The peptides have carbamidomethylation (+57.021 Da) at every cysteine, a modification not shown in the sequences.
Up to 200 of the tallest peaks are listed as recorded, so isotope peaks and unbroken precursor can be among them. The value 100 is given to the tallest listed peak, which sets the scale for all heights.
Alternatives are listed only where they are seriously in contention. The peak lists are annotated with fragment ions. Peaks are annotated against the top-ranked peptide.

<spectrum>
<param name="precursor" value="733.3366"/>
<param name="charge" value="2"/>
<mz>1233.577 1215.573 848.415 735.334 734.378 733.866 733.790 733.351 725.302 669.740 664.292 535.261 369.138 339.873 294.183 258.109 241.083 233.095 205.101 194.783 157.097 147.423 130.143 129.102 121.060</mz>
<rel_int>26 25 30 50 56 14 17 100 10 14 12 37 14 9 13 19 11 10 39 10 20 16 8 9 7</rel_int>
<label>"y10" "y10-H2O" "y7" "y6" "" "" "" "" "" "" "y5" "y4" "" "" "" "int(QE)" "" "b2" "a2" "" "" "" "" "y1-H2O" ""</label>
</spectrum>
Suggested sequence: TMQEQLAEMQEK
How sure: 0.90
Lower-ranked matches: nothing close
Mods: none | Monoisotopic mass: 1464.6589 Da | Share of listed intensity explained: 45%

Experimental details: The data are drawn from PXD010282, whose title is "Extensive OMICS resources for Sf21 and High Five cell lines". The study covers Spodoptera frugiperda and Trichoplusia ni. The protease here was trypsin. The peak lists were processed by MaxQuant, which moves fragments of known charge to their 1+ m/z.